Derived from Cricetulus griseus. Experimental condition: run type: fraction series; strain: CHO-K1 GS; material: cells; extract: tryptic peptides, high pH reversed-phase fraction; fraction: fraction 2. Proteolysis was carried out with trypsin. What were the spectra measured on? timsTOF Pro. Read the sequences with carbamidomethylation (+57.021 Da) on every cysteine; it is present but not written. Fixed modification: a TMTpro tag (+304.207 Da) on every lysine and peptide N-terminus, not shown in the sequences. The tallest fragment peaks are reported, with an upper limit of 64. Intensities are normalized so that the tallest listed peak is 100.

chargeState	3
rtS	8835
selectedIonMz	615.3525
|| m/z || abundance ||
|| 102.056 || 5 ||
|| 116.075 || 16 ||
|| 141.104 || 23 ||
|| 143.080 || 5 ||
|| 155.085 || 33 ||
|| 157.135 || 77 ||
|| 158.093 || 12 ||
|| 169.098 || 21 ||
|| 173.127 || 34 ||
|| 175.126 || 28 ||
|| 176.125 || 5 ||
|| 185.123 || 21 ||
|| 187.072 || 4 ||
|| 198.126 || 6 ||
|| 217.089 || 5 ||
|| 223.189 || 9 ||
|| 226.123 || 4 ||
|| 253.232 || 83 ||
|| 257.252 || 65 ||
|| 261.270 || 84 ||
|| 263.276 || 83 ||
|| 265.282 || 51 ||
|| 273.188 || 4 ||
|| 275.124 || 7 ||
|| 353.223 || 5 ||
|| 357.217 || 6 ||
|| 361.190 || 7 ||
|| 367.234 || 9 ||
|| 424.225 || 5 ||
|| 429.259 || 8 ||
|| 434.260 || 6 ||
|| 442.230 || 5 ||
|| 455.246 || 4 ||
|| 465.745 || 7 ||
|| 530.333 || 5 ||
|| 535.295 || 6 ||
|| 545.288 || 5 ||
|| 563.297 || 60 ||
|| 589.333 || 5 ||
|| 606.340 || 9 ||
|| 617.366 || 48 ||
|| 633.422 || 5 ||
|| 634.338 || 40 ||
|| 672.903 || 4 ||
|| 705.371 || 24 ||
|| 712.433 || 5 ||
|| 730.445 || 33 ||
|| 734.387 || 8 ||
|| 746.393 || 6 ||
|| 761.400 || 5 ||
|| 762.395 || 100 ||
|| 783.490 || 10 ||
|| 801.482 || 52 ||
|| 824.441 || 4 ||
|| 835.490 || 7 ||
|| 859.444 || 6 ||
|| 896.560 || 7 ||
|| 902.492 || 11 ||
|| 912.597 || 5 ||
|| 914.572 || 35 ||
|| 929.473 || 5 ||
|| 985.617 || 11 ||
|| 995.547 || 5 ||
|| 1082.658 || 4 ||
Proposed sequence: EEAAGPALALSLIER [0.99]
Elemental formula: C75[13C]7H139N19[15N]2O26; Theoretical neutral mass: 1843.0376 Da; Matched intensity: 37%; Bonds covered: 11 of 14; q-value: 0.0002; Order taken from the database: L12-R15
Fragment matches:
ion	m/z
y4	530.33
y5	617.37
y6	730.45
y7	801.48
y8	914.57
y9	985.62
y10	1082.66
b1	434.26
b2	563.30
b3	634.34
b4	705.37
b5	762.40
b6	859.44
y1-17	158.09
y6-18	712.43
y6-17(2+)	357.22
y8-18	896.56
b2-18	545.29
a2	535.30
a3	606.34
immonium E	102.06